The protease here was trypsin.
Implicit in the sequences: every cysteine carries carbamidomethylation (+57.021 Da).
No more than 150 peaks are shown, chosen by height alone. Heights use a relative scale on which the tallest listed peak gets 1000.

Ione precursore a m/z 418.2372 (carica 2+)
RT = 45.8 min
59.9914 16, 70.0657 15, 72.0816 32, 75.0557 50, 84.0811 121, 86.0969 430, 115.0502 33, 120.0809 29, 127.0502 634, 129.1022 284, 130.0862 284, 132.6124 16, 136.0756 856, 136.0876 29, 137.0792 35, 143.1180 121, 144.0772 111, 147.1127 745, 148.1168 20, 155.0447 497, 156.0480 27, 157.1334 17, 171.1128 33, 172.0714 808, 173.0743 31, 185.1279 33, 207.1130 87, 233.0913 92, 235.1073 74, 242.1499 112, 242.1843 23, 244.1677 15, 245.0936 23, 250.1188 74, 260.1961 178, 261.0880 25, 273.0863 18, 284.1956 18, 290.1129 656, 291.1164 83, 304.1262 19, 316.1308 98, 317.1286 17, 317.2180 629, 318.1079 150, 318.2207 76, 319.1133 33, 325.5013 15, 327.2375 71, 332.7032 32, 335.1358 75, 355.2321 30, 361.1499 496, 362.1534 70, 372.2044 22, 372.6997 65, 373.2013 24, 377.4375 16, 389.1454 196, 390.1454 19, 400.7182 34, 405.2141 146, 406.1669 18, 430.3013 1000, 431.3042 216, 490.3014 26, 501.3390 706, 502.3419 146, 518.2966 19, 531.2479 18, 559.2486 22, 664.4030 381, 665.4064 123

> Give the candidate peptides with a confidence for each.
GNYALGIK [secure]

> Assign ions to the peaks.
147.1127 y1, 260.1961 y2, 317.2180 y3, 430.3013 y4, 501.3390 y5, 664.4030 y6, 332.7032 y6^2, 172.0714 b2, 335.1358 b3, 406.1669 b4, 129.1022 y1-18, 130.0862 y1-17, 242.1843 y2-18, 155.0447 b2-17, 318.1079 b3-17, 389.1454 b4-17, 559.2486 b6-17, 144.0772 a2, 143.1180 LG-28 internal, 157.1334 AL-28 internal, 171.1128 LG internal, 185.1279 AL internal, 207.1130 YA-28 internal, 235.1073 YA internal, 242.1499 ALG internal, 284.1956 LGI internal, 355.2321 ALGI internal, 405.2141 YALG internal, 84.0811 imm K-17, 86.0969 imm L/I, 136.0756 imm Y, 137.0792 imm Y M+1, 148.1168 y1 M+1, 156.0480 b2-17 M+1, 173.0743 b2 M+1, 318.2207 y3 M+1, 319.1133 b3-17 M+1, 390.1454 b4-17 M+1, 431.3042 y4 M+1, 502.3419 y5 M+1, 665.4064 y6 M+1

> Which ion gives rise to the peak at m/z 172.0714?
m/z 172.0714 is due to b2, that is, the first 2 residues (GN), charge 1+.

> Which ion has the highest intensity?
mz=430.3013; ion=y4; description=the last 4 residues (LGIK), charge 1+